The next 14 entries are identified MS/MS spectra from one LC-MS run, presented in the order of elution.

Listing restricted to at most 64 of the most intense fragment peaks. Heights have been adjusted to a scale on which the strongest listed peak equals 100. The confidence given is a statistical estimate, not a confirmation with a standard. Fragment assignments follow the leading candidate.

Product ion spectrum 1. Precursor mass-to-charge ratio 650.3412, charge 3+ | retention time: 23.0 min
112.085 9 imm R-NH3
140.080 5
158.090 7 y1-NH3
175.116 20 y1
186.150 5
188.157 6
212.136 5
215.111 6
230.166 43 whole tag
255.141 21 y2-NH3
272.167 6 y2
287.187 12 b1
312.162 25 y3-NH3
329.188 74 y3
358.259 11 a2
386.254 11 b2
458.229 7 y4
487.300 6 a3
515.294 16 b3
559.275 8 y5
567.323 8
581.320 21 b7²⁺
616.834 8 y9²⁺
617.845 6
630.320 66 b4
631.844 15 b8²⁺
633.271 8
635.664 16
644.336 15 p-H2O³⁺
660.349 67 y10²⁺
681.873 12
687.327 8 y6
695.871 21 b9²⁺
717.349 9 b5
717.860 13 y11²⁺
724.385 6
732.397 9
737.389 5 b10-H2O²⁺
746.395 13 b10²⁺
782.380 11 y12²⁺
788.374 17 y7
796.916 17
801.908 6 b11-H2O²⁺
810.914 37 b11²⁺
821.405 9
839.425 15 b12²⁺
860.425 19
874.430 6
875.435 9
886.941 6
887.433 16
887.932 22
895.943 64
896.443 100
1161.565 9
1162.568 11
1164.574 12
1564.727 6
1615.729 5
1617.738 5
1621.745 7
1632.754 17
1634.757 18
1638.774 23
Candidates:
  (tmt)-GVEDSSK(tmt)TQTEGPR 0.99
Formula: C75[13C]8H139N21[15N]2O30
Bonds covered: 12 of 13
Taxon: Mus musculus

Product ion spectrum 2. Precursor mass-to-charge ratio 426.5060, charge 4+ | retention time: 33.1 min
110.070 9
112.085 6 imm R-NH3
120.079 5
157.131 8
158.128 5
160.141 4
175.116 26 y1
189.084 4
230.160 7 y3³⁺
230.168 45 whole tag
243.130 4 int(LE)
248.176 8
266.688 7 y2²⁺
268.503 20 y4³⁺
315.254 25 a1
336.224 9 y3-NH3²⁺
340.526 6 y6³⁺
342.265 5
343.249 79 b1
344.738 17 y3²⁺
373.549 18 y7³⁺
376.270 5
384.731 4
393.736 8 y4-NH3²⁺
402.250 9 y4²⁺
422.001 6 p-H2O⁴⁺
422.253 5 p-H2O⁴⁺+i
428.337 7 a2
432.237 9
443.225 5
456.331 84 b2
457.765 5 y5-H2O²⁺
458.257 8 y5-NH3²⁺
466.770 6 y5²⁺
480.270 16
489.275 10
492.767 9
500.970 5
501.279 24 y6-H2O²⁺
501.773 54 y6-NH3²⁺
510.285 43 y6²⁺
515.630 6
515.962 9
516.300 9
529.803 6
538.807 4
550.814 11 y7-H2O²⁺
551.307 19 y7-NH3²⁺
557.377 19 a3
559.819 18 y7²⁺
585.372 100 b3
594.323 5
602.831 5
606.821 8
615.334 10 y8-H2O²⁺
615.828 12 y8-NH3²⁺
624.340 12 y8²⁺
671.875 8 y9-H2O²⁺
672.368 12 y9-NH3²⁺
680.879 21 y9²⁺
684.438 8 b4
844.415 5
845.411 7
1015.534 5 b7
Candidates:
  (tmt)-ILEVSEDRK(tmt)R 0.99
Formula: C68[13C]8H133N19[15N]2O22
Bonds covered: 9 of 9
Taxon: Mus musculus

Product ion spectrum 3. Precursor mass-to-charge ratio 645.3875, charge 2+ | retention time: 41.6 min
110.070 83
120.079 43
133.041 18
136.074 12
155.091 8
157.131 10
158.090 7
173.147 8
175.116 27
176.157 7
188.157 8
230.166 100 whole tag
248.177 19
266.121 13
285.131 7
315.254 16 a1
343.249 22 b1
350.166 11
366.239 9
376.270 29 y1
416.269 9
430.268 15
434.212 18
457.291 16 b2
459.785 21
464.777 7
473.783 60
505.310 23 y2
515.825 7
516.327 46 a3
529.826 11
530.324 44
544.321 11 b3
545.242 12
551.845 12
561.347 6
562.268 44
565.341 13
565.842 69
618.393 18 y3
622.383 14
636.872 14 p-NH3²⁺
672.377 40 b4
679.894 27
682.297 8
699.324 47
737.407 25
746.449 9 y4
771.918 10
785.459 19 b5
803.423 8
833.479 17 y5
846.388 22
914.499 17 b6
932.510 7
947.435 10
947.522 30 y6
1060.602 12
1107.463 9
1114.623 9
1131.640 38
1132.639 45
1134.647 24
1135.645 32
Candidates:
  (tmt)-LNSQIEK(tmt) 0.99
Formula: C51[13C]8H102N12[15N]2O17
Bonds covered: 6 of 6
Taxon: Mus musculus
Another precursor seems to contribute: (tmt)-SGK(tmt)QSIAIDDC(cam)TFHQC(cam)VR (4+, m/z 645.82): 175.116 is y1, 434.212 is y3, 562.268 is y4, 699.324 is y5, 846.388 is y6, 947.435 is y7, 1107.463 is y8

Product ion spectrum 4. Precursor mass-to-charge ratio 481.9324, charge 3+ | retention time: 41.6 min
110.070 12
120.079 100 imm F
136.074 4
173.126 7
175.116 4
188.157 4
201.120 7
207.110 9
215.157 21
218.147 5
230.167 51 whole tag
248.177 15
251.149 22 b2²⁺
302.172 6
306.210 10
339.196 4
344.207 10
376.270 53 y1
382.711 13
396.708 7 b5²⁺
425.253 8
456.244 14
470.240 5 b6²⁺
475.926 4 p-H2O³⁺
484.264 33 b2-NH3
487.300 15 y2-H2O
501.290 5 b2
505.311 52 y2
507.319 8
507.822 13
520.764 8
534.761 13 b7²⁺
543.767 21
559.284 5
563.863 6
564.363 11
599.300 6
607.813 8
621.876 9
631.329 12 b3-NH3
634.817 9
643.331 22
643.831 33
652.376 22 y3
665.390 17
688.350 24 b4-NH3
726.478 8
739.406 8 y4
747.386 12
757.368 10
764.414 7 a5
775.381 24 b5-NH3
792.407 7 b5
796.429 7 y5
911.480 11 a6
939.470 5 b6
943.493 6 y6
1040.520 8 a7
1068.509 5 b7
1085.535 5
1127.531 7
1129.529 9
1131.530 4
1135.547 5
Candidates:
  (tmt)-RDFGSFEK(tmt) 0.99
Formula: C60[13C]8H104N14[15N]2O18
Bonds covered: 6 of 7
Taxon: Mus musculus

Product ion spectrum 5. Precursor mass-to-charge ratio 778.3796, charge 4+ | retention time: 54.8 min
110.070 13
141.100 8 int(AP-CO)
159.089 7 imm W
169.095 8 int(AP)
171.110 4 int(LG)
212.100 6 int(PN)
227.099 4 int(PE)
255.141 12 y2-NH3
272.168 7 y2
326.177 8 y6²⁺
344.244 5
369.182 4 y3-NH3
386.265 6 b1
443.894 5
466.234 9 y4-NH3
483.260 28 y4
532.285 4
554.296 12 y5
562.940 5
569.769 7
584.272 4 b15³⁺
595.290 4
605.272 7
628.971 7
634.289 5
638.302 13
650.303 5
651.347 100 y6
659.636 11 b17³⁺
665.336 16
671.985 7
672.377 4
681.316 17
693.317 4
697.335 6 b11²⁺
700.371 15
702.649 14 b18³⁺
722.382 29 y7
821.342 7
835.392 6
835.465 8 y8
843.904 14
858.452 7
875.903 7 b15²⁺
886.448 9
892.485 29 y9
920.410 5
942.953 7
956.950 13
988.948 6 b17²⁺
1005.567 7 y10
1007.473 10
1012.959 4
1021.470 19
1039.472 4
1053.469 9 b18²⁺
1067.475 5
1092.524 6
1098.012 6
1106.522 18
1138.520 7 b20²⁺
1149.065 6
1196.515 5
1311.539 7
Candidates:
  (tmt)-RPGTGGGYRM(ox)DGWGGPEELGLAPAPNPR 0.90
Formula: C132[13C]4H209N40[15N]O41S
Bonds covered: 12 of 27
Taxon: Mus musculus

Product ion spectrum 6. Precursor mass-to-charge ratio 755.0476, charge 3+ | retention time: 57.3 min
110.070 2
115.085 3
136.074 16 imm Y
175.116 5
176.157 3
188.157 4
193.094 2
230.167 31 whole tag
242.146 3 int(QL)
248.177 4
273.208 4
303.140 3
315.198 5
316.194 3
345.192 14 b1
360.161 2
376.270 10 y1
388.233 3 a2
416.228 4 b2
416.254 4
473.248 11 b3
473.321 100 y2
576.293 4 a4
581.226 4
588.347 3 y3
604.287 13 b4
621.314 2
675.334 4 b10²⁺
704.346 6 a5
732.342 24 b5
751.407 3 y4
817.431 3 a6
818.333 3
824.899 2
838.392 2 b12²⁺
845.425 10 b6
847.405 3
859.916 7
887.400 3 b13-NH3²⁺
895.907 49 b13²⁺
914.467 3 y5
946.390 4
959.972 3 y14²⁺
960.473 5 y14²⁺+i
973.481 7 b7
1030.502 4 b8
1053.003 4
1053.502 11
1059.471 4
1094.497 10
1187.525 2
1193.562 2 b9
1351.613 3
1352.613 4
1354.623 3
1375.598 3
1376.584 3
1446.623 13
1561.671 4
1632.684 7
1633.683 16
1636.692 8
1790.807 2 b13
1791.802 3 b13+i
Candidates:
  (tmt)-DAGMQLQGYRYYDPK(tmt) 0.99
Formula: C96[13C]8H157N23[15N]2O29S
Bonds covered: 14 of 14
Taxon: Mus musculus

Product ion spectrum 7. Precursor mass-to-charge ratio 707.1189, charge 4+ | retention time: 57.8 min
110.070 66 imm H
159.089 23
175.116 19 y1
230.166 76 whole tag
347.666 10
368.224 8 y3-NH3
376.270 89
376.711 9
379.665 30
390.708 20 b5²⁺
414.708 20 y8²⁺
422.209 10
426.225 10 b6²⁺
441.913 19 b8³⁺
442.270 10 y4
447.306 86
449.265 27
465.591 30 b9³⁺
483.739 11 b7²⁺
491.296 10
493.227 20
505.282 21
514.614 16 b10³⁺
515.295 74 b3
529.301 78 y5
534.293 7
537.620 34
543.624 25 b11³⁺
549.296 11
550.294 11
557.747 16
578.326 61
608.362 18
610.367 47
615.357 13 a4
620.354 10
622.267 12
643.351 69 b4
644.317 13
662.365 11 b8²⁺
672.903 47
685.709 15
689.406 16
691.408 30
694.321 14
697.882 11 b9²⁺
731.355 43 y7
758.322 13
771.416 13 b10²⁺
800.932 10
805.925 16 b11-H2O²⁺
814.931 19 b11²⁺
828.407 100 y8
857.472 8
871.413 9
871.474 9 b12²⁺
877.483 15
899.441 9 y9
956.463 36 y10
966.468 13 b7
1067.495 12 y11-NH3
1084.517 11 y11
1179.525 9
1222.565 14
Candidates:
  (tmt)-LGDQHADK(tmt)AFSIQGAPSDSGPLR 0.99
Formula: C117[13C]8H199N33[15N]2O39
Bonds covered: 17 of 22
Another precursor seems to contribute: (tmt)-M(ox)HEDINEEWISDK(tmt) (3+, m/z 707.34): 376.270 is y1, 491.296 is y2, 578.326 is y3, 691.408 is y4, 758.322 is b4, 877.483 is y5

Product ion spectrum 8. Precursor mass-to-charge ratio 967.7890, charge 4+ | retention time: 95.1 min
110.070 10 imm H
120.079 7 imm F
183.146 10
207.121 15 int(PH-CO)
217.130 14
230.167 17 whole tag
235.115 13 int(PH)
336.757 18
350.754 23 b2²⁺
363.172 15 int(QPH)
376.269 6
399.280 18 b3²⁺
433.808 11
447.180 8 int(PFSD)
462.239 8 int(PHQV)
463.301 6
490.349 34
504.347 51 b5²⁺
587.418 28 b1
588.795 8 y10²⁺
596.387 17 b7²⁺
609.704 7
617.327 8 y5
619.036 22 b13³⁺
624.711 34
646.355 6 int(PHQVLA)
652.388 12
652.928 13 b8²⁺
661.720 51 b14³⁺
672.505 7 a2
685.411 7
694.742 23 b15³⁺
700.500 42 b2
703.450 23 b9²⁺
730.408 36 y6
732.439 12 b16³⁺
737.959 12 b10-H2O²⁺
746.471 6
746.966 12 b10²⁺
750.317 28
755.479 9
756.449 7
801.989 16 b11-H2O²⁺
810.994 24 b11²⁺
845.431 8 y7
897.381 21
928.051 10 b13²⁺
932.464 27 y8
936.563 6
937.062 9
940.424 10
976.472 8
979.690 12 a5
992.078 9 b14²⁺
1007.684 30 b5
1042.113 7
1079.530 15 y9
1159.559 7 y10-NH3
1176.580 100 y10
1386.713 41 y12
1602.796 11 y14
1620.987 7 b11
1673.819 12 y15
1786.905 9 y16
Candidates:
  (tmt)-K(tmt)LPPLPSLTSQPHQVLASEPIPFSDLQQVSR 0.99
Formula: C170[13C]8H289N43[15N]2O50
Bonds covered: 21 of 30
Taxon: Mus musculus

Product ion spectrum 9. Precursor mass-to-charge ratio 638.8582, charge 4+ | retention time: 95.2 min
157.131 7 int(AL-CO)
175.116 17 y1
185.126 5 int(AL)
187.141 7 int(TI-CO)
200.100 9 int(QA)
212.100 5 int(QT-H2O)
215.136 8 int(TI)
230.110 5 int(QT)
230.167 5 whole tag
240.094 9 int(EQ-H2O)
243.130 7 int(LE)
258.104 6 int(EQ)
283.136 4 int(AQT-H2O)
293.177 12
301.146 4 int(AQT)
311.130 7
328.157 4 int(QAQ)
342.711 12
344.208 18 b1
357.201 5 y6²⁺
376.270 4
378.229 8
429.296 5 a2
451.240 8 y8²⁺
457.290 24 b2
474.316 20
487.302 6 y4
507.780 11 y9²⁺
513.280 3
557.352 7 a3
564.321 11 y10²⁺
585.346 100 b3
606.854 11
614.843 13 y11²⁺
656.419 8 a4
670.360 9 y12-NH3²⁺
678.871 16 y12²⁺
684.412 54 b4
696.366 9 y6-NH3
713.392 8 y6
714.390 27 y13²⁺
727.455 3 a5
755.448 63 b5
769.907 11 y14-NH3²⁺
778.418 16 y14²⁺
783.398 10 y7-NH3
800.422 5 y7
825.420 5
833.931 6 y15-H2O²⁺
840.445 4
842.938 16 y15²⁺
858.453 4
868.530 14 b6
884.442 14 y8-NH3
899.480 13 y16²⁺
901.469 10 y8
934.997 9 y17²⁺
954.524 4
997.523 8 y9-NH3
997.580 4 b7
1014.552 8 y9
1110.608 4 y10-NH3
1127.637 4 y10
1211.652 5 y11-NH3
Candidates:
  (tmt)-NLQVALEQAQTILTSPEVGRR 0.99
Formula: C107[13C]4H191N32[15N]O35
Bonds covered: 17 of 20
Taxon: Mus musculus

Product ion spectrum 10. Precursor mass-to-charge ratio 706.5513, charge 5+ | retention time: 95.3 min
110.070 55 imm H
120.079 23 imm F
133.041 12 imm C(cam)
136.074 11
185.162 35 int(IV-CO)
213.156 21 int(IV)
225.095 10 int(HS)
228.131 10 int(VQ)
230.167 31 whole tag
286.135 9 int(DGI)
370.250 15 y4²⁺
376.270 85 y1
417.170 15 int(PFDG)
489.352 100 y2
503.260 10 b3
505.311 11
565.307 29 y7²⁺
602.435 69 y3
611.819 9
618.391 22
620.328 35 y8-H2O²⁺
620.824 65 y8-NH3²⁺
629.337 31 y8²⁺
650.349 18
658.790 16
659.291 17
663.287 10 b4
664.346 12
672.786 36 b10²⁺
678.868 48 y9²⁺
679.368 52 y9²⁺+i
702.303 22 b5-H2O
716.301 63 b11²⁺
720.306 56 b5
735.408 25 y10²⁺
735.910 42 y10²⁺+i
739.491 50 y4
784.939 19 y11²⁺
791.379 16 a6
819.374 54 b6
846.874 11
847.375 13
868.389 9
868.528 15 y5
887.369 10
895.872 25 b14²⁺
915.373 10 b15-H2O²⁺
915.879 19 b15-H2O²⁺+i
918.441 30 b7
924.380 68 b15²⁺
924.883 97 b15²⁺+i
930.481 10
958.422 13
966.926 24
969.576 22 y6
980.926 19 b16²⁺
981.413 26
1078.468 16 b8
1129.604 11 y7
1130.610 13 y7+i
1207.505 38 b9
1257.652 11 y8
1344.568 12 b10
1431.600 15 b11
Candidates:
  (tmt)-DGTC(cam)GVVC(cam)EHSPFDGIVLVQC(cam)TEHLLK(tmt) 0.99
Formula: C147[13C]8H248N38[15N]2O47S3
Bonds covered: 22 of 26
Taxon: Mus musculus

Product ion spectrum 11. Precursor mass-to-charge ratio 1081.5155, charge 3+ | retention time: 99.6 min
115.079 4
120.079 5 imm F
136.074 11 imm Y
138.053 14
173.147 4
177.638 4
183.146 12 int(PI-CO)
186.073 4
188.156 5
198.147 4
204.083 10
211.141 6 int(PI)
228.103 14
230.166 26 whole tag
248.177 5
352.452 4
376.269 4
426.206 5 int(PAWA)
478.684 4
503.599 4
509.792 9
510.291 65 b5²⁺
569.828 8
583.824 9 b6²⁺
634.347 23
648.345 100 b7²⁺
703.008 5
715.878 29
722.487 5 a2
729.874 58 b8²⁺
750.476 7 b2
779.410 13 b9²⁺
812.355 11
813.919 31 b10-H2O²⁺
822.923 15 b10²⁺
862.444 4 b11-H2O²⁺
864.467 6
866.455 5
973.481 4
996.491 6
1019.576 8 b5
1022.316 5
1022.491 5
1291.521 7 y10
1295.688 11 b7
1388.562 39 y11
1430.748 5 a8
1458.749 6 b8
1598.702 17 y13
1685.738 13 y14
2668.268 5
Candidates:
  (tmt)-YK(tmt)GPDFEYVSPIPAWARDDWQED 0.90
Formula: C145[13C]8H214N32[15N]2O44
Bonds covered: 9 of 22
Taxon: Mus musculus

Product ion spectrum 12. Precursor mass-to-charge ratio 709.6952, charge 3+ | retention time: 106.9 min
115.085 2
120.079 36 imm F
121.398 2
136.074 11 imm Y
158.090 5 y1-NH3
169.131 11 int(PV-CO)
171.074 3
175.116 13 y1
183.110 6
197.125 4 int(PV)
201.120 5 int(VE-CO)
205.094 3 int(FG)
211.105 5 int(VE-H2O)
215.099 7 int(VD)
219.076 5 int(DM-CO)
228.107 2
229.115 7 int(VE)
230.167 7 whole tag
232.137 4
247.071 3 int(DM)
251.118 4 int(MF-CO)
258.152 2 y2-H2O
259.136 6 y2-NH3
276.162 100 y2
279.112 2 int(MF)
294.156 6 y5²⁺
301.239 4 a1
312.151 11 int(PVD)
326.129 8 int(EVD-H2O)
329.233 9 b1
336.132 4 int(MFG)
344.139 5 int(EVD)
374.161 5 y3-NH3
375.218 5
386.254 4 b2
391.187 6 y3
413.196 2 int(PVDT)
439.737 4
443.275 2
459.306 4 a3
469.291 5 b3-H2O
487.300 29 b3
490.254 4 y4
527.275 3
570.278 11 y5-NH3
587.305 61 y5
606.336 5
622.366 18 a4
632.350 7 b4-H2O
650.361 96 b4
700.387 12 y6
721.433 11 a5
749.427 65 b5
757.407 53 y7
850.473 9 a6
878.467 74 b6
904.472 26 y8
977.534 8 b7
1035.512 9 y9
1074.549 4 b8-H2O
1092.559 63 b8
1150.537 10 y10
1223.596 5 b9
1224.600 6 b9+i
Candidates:
  (tmt)-VGTYVEVDMFGLPVDTR 0.99
Formula: C93[13C]4H152N21[15N]O29S
Bonds covered: 16 of 16

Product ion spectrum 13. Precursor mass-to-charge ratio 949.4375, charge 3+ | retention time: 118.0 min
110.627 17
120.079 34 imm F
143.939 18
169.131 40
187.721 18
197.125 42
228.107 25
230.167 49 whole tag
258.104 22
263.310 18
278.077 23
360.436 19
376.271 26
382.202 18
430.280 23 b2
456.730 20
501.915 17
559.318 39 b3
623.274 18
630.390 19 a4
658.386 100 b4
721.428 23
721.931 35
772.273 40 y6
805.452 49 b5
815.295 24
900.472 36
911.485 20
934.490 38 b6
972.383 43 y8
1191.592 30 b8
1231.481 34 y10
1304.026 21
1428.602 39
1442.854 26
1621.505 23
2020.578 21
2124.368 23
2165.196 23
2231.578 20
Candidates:
  (tmt)-LSEVFEQEIDPVMQSLGYC(cam)C(cam)GR 0.90
Formula: C119[13C]4H193N30[15N]O40S3
Bonds covered: 9 of 21
Taxon: Mus musculus

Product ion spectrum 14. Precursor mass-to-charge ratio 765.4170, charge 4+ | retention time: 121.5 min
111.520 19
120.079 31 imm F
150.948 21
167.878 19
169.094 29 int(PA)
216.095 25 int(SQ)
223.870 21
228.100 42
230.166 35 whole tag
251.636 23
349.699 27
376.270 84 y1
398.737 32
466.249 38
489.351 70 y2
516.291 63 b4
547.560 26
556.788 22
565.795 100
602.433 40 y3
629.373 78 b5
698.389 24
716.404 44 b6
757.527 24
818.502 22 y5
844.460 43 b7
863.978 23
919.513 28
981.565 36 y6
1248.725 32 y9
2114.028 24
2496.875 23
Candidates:
  (tmt)-GTGALSQSQAVFLSSFPAVYSELLK(tmt) 0.90
Formula: C135[13C]8H226N30[15N]2O41
Bonds covered: 10 of 24
Taxon: Mus musculus

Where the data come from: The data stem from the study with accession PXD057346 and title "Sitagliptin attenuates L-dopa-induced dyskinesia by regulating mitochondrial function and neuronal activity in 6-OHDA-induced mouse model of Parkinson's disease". Material from Mus musculus was analysed. The study tests whether sitagliptin, an antidiabetic drug, reduces L-dopa-induced dyskinesia in a mouse model of Parkinson's disease made by unilateral 6-OHDA lesion. Lesioned mice received L-dopa with vehicle or with sitagliptin for 11 days, and striatal proteomes were compared by TMT 11-plex labelling with high-pH fractionation. Recorded for this sample: run type: fraction series; material: striatum; mixed conditions: vehicle + L-dopa and sitagliptin + L-dopa; fraction: fraction 01. The peptides result from digestion with trypsin. Mass spectrometer Orbitrap Exploris 240, fragmentation HCD.